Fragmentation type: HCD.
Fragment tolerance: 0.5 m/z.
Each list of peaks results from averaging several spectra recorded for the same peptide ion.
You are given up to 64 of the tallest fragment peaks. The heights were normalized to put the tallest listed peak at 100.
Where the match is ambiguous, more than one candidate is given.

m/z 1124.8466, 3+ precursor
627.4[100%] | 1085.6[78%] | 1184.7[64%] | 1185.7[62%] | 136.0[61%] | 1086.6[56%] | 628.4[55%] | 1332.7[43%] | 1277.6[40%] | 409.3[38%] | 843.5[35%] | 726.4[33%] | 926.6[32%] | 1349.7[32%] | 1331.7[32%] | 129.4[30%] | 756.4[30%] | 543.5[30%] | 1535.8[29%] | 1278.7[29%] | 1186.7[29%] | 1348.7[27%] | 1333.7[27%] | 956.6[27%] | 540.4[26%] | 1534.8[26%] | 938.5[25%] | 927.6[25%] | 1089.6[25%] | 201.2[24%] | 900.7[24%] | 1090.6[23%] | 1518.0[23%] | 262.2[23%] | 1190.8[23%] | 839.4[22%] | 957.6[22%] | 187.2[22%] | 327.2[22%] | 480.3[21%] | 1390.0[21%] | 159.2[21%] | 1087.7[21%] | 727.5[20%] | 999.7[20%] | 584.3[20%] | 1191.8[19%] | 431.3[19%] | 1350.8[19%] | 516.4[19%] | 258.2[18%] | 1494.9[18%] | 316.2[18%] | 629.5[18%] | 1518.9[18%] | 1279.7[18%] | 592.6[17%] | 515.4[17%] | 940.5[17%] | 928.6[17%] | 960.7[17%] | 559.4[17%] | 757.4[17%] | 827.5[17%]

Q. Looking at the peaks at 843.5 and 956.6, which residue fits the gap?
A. The gap equals 113.1 and corresponds to leucine or isoleucine (L/I), which has a residue mass of 113.1.

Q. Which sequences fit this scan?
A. NLHDFESLEVFYGESAGEASTYSLVSMFDK (99%)

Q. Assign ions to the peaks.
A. 136.0 is immonium Y; 262.2 is y2; 409.3 is y3; 480.3 is b4; 540.4 is y4; 543.5 is b9^2; 627.4 is y5 or b5; 726.4 is y6; 756.4 is b6; 757.4 is b6 M+1; 839.4 is y7; 843.5 is b7; 926.6 is y8; 938.5 is b8-H2O; 956.6 is b8; 1085.6 is b9; 1086.6 is b9 M+1; 1089.6 is y9; 1184.7 is b10; 1190.8 is y10; 1191.8 is y10 M+1; 1277.6 is y11; 1278.7 is y11 M+1; 1331.7 is b11; 1348.7 is y12; 1494.9 is b12; 1534.8 is y14; 1535.8 is y14 M+1

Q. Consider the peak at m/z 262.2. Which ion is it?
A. m/z 262.2, ion y2, the last 2 residues (DK), charge 1+.